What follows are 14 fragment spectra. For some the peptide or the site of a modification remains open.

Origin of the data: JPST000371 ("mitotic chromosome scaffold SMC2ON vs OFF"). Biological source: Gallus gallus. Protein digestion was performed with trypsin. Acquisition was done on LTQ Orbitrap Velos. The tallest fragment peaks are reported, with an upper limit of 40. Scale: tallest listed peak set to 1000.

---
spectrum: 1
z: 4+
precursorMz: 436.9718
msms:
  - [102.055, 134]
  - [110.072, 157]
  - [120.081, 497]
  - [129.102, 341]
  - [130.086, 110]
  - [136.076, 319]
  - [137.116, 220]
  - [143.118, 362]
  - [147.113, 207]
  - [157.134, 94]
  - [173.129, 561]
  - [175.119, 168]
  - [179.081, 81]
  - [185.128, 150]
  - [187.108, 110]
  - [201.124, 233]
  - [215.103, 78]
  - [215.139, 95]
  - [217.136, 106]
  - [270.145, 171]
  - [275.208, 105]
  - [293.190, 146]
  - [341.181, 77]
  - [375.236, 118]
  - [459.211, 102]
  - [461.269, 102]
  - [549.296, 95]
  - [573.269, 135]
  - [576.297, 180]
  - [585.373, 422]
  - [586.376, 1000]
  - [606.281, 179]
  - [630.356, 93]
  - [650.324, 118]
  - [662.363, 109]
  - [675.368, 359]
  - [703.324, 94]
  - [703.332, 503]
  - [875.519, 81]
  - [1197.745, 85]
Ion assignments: -
Sequence: no peptide assigned
Precursor neutral mass: 1743.858 Da

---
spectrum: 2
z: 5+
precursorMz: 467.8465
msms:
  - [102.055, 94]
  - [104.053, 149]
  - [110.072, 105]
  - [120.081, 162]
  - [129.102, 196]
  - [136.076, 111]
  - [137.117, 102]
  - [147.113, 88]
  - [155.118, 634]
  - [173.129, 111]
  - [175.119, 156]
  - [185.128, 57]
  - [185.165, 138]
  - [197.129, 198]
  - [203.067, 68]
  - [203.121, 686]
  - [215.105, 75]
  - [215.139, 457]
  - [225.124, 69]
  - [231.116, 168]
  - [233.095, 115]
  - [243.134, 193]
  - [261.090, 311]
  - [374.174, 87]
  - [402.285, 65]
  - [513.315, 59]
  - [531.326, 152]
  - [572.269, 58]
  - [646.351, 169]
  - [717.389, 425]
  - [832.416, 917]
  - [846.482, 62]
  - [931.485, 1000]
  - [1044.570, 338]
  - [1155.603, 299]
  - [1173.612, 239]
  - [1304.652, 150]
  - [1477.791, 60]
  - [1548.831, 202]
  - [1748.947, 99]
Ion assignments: 1477.791 (y12) | 1548.831 (y13) | 1748.947 (y15) | 243.134 (b2) | 137.117 (y1-18) | 225.124 (b2-18) | 1304.652 (b13-18) | 102.055 (a1) | 215.139 (a2) | 110.072 (imm. H)
Sequence: ELSDAASLADK(+8)NVC(cam)R(+10)PHLQGK(+8) [0.60]
Precursor neutral mass: 2334.196 Da

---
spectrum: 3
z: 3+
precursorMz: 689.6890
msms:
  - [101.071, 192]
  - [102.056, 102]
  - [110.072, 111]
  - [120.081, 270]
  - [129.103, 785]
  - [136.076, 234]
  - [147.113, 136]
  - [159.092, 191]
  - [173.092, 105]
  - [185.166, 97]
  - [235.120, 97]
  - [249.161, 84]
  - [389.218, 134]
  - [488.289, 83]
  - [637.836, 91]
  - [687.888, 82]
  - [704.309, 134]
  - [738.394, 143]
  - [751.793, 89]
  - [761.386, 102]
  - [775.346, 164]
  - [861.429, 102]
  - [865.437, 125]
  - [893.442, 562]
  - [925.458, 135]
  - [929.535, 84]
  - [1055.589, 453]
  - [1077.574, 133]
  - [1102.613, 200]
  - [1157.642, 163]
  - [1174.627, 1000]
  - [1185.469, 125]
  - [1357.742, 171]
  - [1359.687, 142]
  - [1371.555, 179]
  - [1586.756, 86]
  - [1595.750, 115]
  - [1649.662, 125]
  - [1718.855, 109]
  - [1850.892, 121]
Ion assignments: 738.394 (y6) | 1077.574 (y9) | 1174.627 (y10) | 893.442 (b8) | 865.437 (a8) | 101.071 (imm. Q) | 102.056 (imm. E) | 159.092 (imm. W)
Sequence: LR(+10)GPDESQPPELWAAQPR(+10) [0.60]
Precursor neutral mass: 2066.045 Da

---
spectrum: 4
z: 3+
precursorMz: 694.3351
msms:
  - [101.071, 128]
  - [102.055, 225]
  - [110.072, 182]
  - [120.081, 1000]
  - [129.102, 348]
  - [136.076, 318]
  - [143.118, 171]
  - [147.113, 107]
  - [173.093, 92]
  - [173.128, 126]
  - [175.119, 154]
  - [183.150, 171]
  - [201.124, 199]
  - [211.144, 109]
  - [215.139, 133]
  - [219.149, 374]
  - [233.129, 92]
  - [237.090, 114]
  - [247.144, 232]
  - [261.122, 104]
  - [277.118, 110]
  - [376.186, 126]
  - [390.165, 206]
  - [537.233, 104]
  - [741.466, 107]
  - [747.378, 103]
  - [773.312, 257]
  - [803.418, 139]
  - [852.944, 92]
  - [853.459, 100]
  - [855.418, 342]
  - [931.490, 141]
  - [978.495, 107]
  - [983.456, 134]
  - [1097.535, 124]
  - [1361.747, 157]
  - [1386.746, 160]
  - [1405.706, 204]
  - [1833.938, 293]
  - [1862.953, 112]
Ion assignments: 237.090 (y2) | 773.312 (y6) | 983.456 (y8) | 855.418 (b8) | 1097.535 (b10) | 173.093 (y2-64) | 1386.746 (b13-18) | 390.165 (internal PYE) | 537.233 (internal PYEF) | 102.055 (imm. E) | 120.081 (imm. F) | 136.076 (imm. Y)
Sequence: TNGKDPELLEPIPYEFM(ox)A as its M+1 isotope [0.60]
Precursor neutral mass: 2079.983 Da (M+1 peak)

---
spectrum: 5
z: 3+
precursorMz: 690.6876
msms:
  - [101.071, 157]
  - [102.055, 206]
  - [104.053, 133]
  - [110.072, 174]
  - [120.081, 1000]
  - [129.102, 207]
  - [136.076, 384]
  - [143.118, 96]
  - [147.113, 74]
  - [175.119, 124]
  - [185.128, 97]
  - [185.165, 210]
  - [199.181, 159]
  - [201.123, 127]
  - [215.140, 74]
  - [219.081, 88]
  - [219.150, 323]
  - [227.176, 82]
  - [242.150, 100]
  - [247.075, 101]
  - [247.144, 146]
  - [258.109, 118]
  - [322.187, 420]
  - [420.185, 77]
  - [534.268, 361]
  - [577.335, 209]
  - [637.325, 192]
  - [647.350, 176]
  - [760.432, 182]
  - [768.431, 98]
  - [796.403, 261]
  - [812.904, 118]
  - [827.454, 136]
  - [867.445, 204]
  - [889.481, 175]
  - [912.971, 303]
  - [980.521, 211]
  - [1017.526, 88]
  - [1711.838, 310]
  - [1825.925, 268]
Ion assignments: 175.119 (y1) | 322.187 (y2) | 534.268 (y4) | 647.350 (y5) | 760.432 (y6) | 889.481 (y7) | 1017.526 (y8) | 420.185 (b3) | 101.071 (imm. Q) | 102.055 (imm. E) | 120.081 (imm. F) | 136.076 (imm. Y)
Sequence: YQQLFSDAVQELLPDFR as its M+1 isotope [0.99]
Molecular formula: C95H141N23O29; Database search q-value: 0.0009; Precursor neutral mass: 2069.041 Da (M+1 peak)

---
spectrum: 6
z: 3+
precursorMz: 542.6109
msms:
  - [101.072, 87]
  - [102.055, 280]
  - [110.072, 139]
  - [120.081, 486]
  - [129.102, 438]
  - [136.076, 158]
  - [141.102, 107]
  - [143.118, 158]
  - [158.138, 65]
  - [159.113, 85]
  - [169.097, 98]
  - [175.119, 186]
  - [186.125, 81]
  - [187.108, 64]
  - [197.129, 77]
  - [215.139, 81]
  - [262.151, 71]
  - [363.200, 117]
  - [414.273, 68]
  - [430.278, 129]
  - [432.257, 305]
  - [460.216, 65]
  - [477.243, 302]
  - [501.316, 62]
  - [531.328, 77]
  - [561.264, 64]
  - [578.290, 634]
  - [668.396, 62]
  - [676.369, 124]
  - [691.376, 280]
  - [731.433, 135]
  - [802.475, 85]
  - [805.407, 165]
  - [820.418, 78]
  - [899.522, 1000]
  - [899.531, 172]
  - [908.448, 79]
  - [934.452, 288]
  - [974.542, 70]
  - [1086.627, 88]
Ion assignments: 175.119 (y1) | 262.151 (y2) | 363.200 (y3) | 477.243 (y4) | 578.290 (y5) | 691.376 (y6) | 820.418 (y7) | 414.273 (b4) | 676.369 (b6) | 805.407 (b7) | 934.452 (b8) | 460.216 (y4-17) | 561.264 (y5-17) | 159.113 (internal VS-28) | 169.097 (internal VS-18) | 187.108 (internal VS) | 197.129 (internal LT-18) | 215.139 (internal LT) | 102.055 (imm. E) | 120.081 (imm. F)
Sequence: KVSVFDEELTNTSR as its M+1 isotope [0.99]
Molecular formula: C69H113N19O26; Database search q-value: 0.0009; Precursor neutral mass: 1624.811 Da (M+1 peak)

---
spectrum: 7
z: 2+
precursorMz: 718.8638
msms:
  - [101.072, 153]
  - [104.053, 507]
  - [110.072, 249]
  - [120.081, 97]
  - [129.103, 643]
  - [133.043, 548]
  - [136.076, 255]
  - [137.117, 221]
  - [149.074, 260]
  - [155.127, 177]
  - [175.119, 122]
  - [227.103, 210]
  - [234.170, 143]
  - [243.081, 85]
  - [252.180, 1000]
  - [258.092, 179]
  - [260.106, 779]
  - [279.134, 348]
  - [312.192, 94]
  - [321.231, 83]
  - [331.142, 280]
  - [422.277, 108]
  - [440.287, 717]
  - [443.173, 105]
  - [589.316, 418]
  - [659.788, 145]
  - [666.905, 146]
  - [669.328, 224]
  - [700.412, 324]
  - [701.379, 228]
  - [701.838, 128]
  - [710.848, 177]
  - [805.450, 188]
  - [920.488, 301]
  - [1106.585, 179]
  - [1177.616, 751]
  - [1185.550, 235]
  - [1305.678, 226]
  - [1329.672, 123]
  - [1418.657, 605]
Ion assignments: 155.127 (y1) | 252.180 (y2) | 805.450 (y7) | 920.488 (y8) | 1106.585 (y10) | 1177.616 (y11) | 589.316 (y11^2) | 1305.678 (y12) | 260.106 (b2) | 331.142 (b3) | 1185.550 (b11) | 137.117 (y1-18) | 234.170 (y2-18) | 243.081 (b2-17) | 101.072 (imm. Q) | 104.053 (imm. M) | 133.043 (imm. C(cam))
Sequence: MQASVDK(+8)GC(cam)SLPK(+8) [0.99]
Molecular formula: C46[13C]12H101N13[15N]4O20S2; Precursor error: -0.3 ppm; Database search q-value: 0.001; Precursor neutral mass: 1435.713 Da

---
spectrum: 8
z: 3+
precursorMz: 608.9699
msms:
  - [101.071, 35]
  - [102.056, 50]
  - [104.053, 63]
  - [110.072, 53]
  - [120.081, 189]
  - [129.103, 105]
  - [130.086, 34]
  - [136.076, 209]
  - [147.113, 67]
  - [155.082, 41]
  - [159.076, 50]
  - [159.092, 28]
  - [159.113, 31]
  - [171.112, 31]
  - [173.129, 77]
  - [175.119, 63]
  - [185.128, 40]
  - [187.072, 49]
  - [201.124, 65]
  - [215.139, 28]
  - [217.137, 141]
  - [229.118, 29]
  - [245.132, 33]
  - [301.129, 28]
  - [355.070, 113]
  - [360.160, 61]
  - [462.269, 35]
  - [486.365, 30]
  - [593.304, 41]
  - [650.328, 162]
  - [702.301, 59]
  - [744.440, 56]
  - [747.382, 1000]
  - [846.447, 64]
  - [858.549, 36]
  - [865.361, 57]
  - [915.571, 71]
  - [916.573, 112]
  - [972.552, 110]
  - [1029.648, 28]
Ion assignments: 175.119 (y1) | 462.269 (y4) | 593.304 (y5) | 650.328 (y6) | 747.382 (y7) | 846.447 (y8) | 301.129 (b2) | 702.301 (b5) | 865.361 (b6) | 155.082 (internal PG) | 173.129 (internal SL-28) | 201.124 (internal SL) | 101.071 (imm. Q) | 104.053 (imm. M) | 136.076 (imm. Y) | 159.092 (imm. W)
Sequence: NWLQC(cam)YLVPGMSSLR as its M+1 isotope [0.99]
Molecular formula: C81H126N22O22S2; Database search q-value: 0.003; Precursor neutral mass: 1823.888 Da (M+1 peak)

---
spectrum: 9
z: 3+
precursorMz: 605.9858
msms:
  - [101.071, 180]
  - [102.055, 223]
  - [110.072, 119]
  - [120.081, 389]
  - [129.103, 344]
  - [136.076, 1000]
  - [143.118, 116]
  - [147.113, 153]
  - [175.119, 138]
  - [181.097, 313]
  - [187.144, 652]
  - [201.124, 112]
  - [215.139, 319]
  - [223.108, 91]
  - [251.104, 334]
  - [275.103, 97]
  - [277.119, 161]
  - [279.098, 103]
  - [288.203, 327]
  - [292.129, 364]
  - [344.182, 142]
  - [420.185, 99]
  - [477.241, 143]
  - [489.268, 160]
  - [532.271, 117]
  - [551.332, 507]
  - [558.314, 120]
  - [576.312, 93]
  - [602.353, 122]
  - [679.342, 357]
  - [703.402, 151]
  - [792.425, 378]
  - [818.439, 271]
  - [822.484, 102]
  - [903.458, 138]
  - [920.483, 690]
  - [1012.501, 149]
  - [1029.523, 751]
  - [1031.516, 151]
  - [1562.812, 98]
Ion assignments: 147.113 (y1) | 489.268 (y4) | 602.353 (y5) | 703.402 (y6) | 1029.523 (y9) | 215.139 (b2) | 558.314 (b5) | 129.103 (y1-18) | 1012.501 (y9-17) | 187.144 (a2) | 344.182 (internal TLE) | 102.055 (imm. E)
Sequence: TITLEVEPNDTIENVK as its M+1 isotope [0.99]
Molecular formula: C78H131N19O30; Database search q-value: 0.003; Precursor neutral mass: 1814.936 Da (M+1 peak)

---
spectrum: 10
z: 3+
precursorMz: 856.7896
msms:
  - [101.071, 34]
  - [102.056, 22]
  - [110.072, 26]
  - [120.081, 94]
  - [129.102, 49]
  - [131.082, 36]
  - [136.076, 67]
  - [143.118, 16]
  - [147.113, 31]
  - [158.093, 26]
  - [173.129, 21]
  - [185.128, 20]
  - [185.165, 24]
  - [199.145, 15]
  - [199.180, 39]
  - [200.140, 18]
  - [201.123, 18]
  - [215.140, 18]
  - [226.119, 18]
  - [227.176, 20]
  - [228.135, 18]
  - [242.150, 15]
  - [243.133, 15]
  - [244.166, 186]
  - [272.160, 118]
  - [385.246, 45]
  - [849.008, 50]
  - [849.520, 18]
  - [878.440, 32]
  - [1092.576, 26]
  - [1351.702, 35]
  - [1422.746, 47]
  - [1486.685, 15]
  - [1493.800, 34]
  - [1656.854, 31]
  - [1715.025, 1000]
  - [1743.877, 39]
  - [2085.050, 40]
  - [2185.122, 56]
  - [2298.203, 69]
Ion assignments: 147.113 (y1) | 1351.702 (y11) | 1422.746 (y12) | 1493.800 (y13) | 1656.854 (y14) | 1743.877 (y15) | 2085.050 (y18) | 1092.576 (y19^2) | 272.160 (b2) | 385.246 (b3) | 129.102 (y1-18) | 131.082 (a1) | 244.166 (a2) | 101.071 (imm. Q) | 102.056 (imm. E) | 120.081 (imm. F) | 136.076 (imm. Y)
Sequence: (cam)-TLIVNNLSYAASEETLQELFKK [0.30]
Precursor neutral mass: 2567.347 Da

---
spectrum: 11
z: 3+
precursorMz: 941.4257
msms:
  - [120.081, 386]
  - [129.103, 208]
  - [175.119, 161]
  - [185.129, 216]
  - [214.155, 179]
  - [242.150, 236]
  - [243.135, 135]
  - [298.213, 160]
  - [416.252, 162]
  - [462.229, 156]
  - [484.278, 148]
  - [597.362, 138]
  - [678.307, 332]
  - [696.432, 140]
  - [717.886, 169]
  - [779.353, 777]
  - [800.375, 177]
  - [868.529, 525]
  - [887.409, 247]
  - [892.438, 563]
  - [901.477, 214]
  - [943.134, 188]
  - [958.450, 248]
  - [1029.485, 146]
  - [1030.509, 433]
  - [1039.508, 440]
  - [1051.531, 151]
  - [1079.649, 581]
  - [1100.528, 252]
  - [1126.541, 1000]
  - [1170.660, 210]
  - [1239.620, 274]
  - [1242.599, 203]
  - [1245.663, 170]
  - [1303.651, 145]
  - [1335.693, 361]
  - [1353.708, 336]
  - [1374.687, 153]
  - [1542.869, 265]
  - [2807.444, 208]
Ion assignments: 175.119 (y1) | 462.229 (y4) | 678.307 (y6) | 779.353 (y7) | 892.438 (y8) | 1039.508 (y9) | 1126.541 (y10) | 1239.620 (y11) | 120.081 (imm. F)
Sequence: DAKEC(cam)VQEC(cam)VSEFISFITSEASER as its M+1 isotope [0.85]
Molecular formula: C118H185N31O45S2; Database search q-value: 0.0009; Precursor neutral mass: 2821.255 Da (M+1 peak)

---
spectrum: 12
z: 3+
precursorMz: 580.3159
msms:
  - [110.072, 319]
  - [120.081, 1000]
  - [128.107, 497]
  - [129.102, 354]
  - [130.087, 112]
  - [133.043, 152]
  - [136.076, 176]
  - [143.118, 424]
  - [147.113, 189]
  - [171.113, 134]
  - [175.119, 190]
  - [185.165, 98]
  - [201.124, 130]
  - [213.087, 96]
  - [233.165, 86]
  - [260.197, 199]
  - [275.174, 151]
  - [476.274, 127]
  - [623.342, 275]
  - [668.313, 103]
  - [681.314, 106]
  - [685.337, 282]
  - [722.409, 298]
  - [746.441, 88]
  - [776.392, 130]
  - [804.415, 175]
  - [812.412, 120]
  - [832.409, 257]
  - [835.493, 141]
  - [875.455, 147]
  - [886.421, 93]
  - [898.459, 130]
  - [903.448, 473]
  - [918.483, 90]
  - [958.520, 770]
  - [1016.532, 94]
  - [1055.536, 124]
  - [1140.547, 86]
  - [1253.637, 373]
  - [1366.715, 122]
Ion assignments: 147.113 (y1) | 260.197 (y2) | 476.274 (y4) | 623.342 (y5) | 722.409 (y6) | 835.493 (y7) | 685.337 (b6) | 832.409 (b7) | 903.448 (b8) | 1016.532 (b9) | 129.102 (y1-18) | 130.087 (y1-17) | 668.313 (b6-17) | 886.421 (b8-17) | 804.415 (a7) | 875.455 (a8) | 110.072 (imm. H) | 120.081 (imm. F)
Sequence: KGTHFNFAIVFTDLK as its M+1 isotope [0.99]
Molecular formula: C83H124N20O21; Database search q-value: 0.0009; Precursor neutral mass: 1737.926 Da (M+1 peak)

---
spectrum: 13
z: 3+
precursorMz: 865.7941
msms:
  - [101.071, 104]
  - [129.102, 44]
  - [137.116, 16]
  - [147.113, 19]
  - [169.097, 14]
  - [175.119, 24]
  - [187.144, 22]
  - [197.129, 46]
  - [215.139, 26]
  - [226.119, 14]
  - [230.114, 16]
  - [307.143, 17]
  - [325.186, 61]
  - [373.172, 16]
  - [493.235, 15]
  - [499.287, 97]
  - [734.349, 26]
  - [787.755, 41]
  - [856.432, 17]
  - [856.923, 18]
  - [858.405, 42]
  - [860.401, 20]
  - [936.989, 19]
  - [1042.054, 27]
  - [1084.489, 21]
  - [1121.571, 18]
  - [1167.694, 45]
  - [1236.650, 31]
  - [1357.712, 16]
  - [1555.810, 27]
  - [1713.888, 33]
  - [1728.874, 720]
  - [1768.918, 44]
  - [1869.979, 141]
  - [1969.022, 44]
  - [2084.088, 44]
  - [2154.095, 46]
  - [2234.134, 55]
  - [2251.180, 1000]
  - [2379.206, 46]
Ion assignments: 175.119 (y1) | 1167.694 (y10) | 1555.810 (y14) | 1768.918 (y16) | 1869.979 (y17) | 1969.022 (y18) | 1042.054 (y19^2) | 2154.095 (y20) | 2251.180 (y21) | 2379.206 (y22) | 215.139 (b2) | 2234.134 (y21-17) | 197.129 (b2-18) | 325.186 (b3-18) | 187.144 (a2) | 169.097 (internal PA) | 226.119 (internal QP) | 230.114 (internal TQ) | 373.172 (internal VSEG) | 101.071 (imm. Q)
Sequence: LTQPANVTNVSEGDKNVLSTPRPR as its M+2 isotope [0.90]
Molecular formula: C109H185N35O38; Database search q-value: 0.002; Precursor neutral mass: 2594.360 Da (M+2 peak)

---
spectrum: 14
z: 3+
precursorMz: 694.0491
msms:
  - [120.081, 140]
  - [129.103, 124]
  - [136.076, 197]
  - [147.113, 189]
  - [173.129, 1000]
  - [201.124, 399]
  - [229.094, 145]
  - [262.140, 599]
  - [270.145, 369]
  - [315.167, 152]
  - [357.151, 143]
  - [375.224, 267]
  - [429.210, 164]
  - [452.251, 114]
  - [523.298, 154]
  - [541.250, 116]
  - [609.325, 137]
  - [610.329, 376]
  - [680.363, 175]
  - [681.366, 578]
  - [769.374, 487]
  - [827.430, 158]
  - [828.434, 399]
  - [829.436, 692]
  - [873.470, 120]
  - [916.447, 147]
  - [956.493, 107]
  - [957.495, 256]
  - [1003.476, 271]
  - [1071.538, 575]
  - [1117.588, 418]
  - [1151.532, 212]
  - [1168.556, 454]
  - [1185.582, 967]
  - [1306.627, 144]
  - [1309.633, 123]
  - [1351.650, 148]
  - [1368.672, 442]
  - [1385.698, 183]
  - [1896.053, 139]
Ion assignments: 1896.053 (y16) | 120.081 (imm. F)
Sequence: SPSELFAQHIVTIVHHVR(+10) [0.35]; alternatively TRLDNGVAGFIPTKFLSDK as its M+1 isotope [0.20]
More than one peptide fits the precursor and some of the fragments.
Precursor neutral mass: 2079.125 Da